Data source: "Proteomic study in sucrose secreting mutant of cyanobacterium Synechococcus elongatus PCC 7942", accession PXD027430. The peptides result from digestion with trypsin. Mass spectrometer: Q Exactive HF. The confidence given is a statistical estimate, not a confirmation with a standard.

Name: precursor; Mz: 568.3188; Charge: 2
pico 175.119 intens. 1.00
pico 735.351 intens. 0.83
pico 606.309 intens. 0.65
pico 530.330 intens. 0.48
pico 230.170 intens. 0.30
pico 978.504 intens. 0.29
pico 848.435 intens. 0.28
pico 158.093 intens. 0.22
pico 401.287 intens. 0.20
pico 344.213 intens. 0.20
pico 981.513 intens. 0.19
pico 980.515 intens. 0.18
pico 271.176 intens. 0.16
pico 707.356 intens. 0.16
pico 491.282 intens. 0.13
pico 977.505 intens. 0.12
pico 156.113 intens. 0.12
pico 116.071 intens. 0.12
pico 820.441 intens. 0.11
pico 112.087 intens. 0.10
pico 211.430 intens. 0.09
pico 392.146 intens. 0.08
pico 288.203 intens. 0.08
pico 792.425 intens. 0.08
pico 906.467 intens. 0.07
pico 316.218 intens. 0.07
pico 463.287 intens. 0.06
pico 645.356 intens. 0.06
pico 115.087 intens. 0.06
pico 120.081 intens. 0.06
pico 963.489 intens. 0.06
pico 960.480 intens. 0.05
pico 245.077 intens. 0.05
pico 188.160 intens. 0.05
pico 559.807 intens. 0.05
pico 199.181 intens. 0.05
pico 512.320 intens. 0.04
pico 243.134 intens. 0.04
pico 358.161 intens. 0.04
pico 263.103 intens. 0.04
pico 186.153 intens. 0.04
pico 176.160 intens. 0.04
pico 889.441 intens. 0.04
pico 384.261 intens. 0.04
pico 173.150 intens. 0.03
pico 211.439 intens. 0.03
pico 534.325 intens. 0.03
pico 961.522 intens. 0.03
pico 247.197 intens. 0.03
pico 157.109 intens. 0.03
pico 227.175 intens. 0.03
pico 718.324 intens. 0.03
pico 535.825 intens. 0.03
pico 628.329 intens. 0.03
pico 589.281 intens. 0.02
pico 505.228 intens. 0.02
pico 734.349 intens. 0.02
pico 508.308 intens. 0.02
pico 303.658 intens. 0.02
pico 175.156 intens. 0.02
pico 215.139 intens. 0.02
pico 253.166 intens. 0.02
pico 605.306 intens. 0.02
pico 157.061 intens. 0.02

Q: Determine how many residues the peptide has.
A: The peptide has 7 residues.

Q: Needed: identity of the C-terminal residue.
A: It is arginine (R).

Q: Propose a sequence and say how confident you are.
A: {"(tmt)-NFDELLR": "near certain"}

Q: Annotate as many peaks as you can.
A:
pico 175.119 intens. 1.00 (y1+)
pico 735.351 intens. 0.83 (b4+)
pico 606.309 intens. 0.65 (b3+)
pico 530.330 intens. 0.48 (y4+)
pico 230.170 intens. 0.30 (whole tag)
pico 978.504 intens. 0.29 (?)
pico 848.435 intens. 0.28 (b5+)
pico 158.093 intens. 0.22 (y1-NH3+)
pico 401.287 intens. 0.20 (y3+)
pico 344.213 intens. 0.20 (b1+)
pico 981.513 intens. 0.19 (?)
pico 980.515 intens. 0.18 (?)
pico 271.176 intens. 0.16 (y2-NH3+)
pico 707.356 intens. 0.16 (a4+)
pico 491.282 intens. 0.13 (b2+)
pico 977.505 intens. 0.12 (?)
pico 156.113 intens. 0.12 (?)
pico 116.071 intens. 0.12 (?)
pico 820.441 intens. 0.11 (a5+)
pico 112.087 intens. 0.10 (imm R-NH3)
pico 211.430 intens. 0.09 (?)
pico 392.146 intens. 0.08 (int. FDE)
pico 288.203 intens. 0.08 (y2+)
pico 792.425 intens. 0.08 (y6+)
pico 906.467 intens. 0.07 (?)
pico 316.218 intens. 0.07 (a1+)
pico 463.287 intens. 0.06 (a2+)
pico 645.356 intens. 0.06 (y5+)
pico 115.087 intens. 0.06 (?)
pico 120.081 intens. 0.06 (imm F)
pico 963.489 intens. 0.06 (?)
pico 960.480 intens. 0.05 (?)
pico 245.077 intens. 0.05 (int. DE)
pico 188.160 intens. 0.05 (?)
pico 559.807 intens. 0.05 (p-NH3++)
pico 199.181 intens. 0.05 (int. LL-CO)
pico 512.320 intens. 0.04 (y4-H2O+)
pico 243.134 intens. 0.04 (int. EL)
pico 358.161 intens. 0.04 (int. DEL)
pico 263.103 intens. 0.04 (int. FD)
pico 186.153 intens. 0.04 (?)
pico 176.160 intens. 0.04 (?)
pico 889.441 intens. 0.04 (?)
pico 384.261 intens. 0.04 (y3-NH3+)
pico 173.150 intens. 0.03 (?)
pico 211.439 intens. 0.03 (?)
pico 534.325 intens. 0.03 (?)
pico 961.522 intens. 0.03 (b6+)
pico 247.197 intens. 0.03 (?)
pico 157.109 intens. 0.03 (y1-H2O+)
pico 227.175 intens. 0.03 (int. LL)
pico 718.324 intens. 0.03 (b4-NH3+)
pico 535.825 intens. 0.03 (?)
pico 628.329 intens. 0.03 (y5-NH3+)
pico 589.281 intens. 0.02 (b3-NH3+)
pico 505.228 intens. 0.02 (int. FDEL)
pico 734.349 intens. 0.02 (?)
pico 508.308 intens. 0.02 (?)
pico 303.658 intens. 0.02 (?)
pico 175.156 intens. 0.02 (?)
pico 215.139 intens. 0.02 (int. EL-CO)
pico 253.166 intens. 0.02 (?)
pico 605.306 intens. 0.02 (?)
pico 157.061 intens. 0.02 (?)

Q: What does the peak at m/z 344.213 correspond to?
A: That's b1+ at m/z 344.213, in other words the first residue (N), charge 1+.